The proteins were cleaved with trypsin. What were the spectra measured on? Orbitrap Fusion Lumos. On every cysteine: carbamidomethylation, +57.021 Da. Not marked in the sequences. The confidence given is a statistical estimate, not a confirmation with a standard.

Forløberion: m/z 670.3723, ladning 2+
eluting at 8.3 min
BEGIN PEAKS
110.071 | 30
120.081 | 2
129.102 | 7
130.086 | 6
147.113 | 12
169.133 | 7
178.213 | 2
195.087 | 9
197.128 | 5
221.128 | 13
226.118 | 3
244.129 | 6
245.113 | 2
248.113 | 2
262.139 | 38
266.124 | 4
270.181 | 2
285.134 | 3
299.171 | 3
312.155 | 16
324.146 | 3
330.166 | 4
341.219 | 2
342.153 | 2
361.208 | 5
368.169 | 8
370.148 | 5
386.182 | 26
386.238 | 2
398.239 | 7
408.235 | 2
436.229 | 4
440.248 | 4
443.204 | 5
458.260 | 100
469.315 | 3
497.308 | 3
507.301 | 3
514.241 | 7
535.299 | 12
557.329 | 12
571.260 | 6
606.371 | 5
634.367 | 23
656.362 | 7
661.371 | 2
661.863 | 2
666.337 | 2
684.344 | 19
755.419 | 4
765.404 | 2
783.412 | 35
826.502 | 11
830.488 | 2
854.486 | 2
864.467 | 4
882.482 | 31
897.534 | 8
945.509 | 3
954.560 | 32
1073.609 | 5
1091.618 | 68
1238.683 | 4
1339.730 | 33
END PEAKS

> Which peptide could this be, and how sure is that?
TFHGAGLVVPVDK
Confidence in the match: secure, 99%
Other candidates: n/a

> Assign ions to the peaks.
147.113,y1
262.139,y2
361.208,y3
458.260,y4
557.329,y5
826.502,y8
897.534,y9
954.560,y10
1091.618,y11
1238.683,y12
386.182,b3
443.204,b4
514.241,b5
571.260,b6
684.344,b7
783.412,b8
882.482,b9
129.102,y1-H2O
130.086,y1-NH3
244.129,y2-H2O
245.113,y2-NH3
440.248,y4-H2O
1073.609,y11-H2O
368.169,b3-H2O
666.337,b7-H2O
765.404,b8-H2O
864.467,b9-H2O
221.128,a2
755.419,a8
854.486,a9
661.371,precursor-H2O++
661.863,precursor-NH3++
1339.730,precursor
169.133,internal VP-CO
195.087,internal HG
197.128,internal VP
266.124,internal HGA
270.181,internal GLV
285.134,internal FH
299.171,internal GAGL
312.155,internal PVD
341.219,internal AGLV
342.153,internal FHG
110.071,H immonium
120.081,F immonium

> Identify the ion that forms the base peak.
The peak at m/z 458.260 is the ion y4, which here means the last 4 residues (PVDK), charge 1+.

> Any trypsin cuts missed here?
Zero.